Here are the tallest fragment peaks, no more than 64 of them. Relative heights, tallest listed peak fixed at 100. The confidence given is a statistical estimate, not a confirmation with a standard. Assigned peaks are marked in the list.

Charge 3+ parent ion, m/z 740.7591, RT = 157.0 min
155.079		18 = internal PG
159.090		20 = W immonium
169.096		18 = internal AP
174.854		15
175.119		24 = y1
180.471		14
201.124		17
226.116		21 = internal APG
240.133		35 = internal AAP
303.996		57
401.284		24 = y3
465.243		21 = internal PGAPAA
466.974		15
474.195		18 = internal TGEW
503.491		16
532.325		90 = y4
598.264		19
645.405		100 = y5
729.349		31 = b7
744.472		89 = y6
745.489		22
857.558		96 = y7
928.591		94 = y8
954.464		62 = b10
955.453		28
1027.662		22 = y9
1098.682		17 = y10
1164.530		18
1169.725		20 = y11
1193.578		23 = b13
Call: LTGEWAAPGAPAAVALVLMLLR
Confidence: high
PTMs: none
Monoisotopic mass: 2219.2500 Da
Matched intensity: 79%
Bond coverage: 12 of 21
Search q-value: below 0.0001
Stretches of unproven order: L1-A7, P8-A10

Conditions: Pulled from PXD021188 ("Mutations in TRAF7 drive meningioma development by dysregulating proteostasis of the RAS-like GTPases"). The sample was sourced from Homo sapiens. Experimental condition: material: primary meningeal cells; extract: tryptic digest, total proteome. The protease used was trypsin. Instrument: Q Exactive HF.